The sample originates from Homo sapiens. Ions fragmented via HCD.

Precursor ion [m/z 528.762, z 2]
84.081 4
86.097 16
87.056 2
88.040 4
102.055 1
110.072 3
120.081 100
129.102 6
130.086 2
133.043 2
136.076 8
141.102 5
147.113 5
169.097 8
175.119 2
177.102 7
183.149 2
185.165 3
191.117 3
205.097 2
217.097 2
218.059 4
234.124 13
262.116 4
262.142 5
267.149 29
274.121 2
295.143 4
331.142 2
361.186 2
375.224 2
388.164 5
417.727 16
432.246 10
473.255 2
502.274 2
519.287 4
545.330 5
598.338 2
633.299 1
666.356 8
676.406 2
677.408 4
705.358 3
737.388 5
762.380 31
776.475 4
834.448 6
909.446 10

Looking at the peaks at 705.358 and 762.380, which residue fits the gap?
The gap amounts to 57.022; the matching residue is glycine (G) at residue mass 57.021.

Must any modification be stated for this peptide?
Yes, list carbamidomethylation on C4.

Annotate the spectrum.
y1 +K at 147.113 | y2 +D at 262.142 | y3 +I at 375.224 | y4 +G at 432.246 | y5 +I at 545.330 | y6 +C[Carbamidomethyl] at 705.358 | y7 +G at 762.380 | y8 +F at 909.446 | b2 +FF at 295.143 | y1-H2O at 129.102 | y1-NH3 at 130.086 | a2 at 267.149 | FG-CO internal at 177.102 | FG internal at 205.097 | GC[Carbamidomethyl] internal at 218.059 | C[Carbamidomethyl]I internal at 274.121 | GC[Carbamidomethyl]I internal at 331.142 | GC[Carbamidomethyl]IG internal at 388.164 | imm K-NH3 at 84.081 | imm L/I at 86.097 | imm D at 88.040 | imm F at 120.081 | imm C(cam) at 133.043

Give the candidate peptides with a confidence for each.
FFGC[Carbamidomethyl]IGIDK
Confidence in the match: very high

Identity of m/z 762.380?
The ion y7 gives the peak at m/z 762.380; it corresponds to the last 7 residues (GCIGIDK), charge 1+.

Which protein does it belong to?
Adenosine kinase (ADK, P55263), residues 103 to 111.